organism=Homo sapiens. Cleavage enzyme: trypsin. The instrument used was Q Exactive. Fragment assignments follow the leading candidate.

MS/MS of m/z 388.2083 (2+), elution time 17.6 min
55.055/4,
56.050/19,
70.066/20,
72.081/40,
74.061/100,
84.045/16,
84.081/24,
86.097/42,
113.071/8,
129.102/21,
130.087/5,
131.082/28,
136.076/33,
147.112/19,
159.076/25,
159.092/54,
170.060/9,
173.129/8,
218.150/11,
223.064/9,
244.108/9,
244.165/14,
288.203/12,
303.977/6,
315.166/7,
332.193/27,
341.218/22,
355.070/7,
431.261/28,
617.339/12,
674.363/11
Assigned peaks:
y1 +K: 147.112
y4 +GNL: 431.261
y5 +W: 617.339
y6 +G: 674.363
b2 +TG: 159.076
y1-18: 129.102
y1-17: 130.087
a1: 74.061
a2: 131.082
int. GW: 244.108
imm K-17: 84.081
imm L/I: 86.097
imm W: 159.092
Proposed peptide: TGWGNLK, probability 98%
Mods: none
Molecular formula: C35H54N10O10
Theoretical neutral mass: 774.4024 Da
Matched intensity: 58%
Backbone bonds with an ion: 4 of 6
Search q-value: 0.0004
Species: Homo sapiens
Precursor neutral mass: 774.402 Da
Residues the ladder does not order: G4-L6